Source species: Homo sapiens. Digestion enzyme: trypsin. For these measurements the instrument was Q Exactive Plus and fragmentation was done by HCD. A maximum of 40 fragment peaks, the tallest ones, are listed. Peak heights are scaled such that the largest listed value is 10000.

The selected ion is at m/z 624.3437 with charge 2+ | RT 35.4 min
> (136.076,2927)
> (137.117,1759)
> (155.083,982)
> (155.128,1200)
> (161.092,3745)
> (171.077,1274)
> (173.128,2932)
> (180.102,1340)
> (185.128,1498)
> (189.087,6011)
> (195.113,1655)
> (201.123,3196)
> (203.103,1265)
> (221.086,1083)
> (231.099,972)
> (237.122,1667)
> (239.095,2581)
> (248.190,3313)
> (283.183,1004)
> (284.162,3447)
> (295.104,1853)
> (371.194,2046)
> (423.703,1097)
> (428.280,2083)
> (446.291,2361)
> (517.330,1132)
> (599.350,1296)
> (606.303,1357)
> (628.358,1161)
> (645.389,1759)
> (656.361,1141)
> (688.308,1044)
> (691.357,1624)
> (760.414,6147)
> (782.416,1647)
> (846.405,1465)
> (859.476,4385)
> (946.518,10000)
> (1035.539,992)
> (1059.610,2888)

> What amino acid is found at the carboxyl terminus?
The residue is lysine (K).

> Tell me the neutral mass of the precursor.
1246.673 Da, from (m/z − 1.00728) × 2.

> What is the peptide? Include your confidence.
- TSLSVDQAPTPK[Label:2H(4)], secure, 99%

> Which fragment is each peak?
248.190 = y2, 446.291 = y4, 517.330 = y5, 645.389 = y6, 760.414 = y7, 859.476 = y8, 946.518 = y9, 1059.610 = y10, 189.087 = b2, 428.280 = y4-18, 628.358 = y6-17, 171.077 = b2-18, 284.162 = b3-18, 371.194 = b4-18, 161.092 = a2, 173.128 = int SL-28, 201.123 = int SL

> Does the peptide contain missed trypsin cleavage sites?
Zero missed sites.

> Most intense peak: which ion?
m/z 946.518 corresponds to y9, i.e. the last 9 residues (SVDQAPTPK), charge 1+.

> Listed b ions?
b2.